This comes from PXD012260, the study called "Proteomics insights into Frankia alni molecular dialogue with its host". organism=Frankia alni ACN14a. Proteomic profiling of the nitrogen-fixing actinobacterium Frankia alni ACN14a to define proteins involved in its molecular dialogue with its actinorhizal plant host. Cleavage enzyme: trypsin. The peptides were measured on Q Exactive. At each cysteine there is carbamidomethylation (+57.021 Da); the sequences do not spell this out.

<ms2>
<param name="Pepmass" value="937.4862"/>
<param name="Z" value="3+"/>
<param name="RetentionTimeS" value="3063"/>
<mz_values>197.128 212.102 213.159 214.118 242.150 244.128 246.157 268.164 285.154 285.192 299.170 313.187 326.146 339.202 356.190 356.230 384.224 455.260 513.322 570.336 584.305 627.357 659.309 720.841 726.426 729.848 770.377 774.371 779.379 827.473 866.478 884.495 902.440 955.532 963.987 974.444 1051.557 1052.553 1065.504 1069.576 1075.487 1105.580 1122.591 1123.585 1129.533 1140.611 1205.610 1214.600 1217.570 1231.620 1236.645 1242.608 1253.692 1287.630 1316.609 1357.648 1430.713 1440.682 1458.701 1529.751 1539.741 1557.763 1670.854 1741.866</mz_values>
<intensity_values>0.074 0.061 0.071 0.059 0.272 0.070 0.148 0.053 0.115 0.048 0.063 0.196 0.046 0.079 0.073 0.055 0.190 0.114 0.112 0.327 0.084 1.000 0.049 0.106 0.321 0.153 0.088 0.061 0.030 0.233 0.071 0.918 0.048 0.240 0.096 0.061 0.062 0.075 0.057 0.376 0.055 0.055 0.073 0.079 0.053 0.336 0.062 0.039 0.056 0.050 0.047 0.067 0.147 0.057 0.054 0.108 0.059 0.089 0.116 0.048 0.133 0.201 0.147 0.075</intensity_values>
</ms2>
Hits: {"AAVAAAESTYGHLDTVIANAGTVGGPAVAR": 0.99}
Chemical formula: C121H196N36O41; Theoretical neutral mass: 2809.4359 Da; Precursor error: +0.3 ppm; Explained intensity: 86%; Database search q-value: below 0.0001; Source protein: Uncharacterized protein (FRAAL3059, Q0RLA2); Residues: 47-76; Organism: Frankia alni; Neutral mass: 2809.437 Da; Residues the ladder does not order: A1-V3, S8-H12, G25-V28, A29-R30
Peaks accounted for: 212.102 (internal-GGP), 213.159 (internal-VI), 214.118 (internal-AAA), 242.150 (b3), 246.157 (y2), 268.164 (internal-PAV), 285.192 (a4), 299.170 (internal-IAN), 313.187 (b4), 339.202 (internal-PAVA), 356.230 (a5), 384.224 (b5), 455.260 (b6), 570.336 (y6), 584.305 (b7), 627.357 (y7), 720.841 (b15-H2O^2), 726.426 (y8), 729.848 (b15^2), 770.377 (b16-H2O^2), 779.379 (b16^2), 827.473 (y9), 866.478 (y10-H2O), 884.495 (y10), 955.532 (y11), 963.987 (b20^2), 1051.557 (y12-H2O), 1052.553 (y12-NH3), 1069.576 (y12), 1122.591 (y13-H2O), 1123.585 (y13-NH3), 1129.533 (b12), 1140.611 (y13), 1205.610 (y25-NH3^2), 1242.608 (b13), 1253.692 (y14), 1357.648 (b14), 1440.682 (b15-H2O), 1458.701 (b15), 1529.751 (a16), 1539.741 (b16-H2O), 1557.763 (b16), 1670.854 (b17), 1741.866 (b18)